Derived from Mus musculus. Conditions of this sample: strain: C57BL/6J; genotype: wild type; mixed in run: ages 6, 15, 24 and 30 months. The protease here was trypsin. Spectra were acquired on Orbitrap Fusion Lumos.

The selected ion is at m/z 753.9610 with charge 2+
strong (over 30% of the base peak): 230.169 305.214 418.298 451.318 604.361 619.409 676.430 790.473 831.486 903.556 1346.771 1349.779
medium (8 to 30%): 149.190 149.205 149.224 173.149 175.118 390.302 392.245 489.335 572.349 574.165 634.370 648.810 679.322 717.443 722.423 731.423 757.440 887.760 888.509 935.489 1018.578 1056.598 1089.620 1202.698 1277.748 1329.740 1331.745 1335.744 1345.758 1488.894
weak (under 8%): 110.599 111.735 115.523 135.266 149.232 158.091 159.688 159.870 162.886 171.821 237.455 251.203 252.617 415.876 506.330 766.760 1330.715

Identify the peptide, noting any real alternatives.
(tmtpro)-LADINGPAK(tmtpro)
Conf.: very strong

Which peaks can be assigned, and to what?
305.214 intact tag, 390.302 a1, 418.298 b1, 451.318 y1, 489.335 b2, 604.361 b3, 619.409 y3, 676.430 y4, 717.443 b4, 790.473 y5, 831.486 b5, 888.509 b6, 903.556 y6, 1018.578 y7, 1056.598 b8, 1089.620 y8

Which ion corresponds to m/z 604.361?
That peak, m/z 604.361, is b3: the first 3 residues (LAD), charge 1+.

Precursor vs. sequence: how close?
Calculation gives m/z 753.9604, hence an error of +0.8 ppm.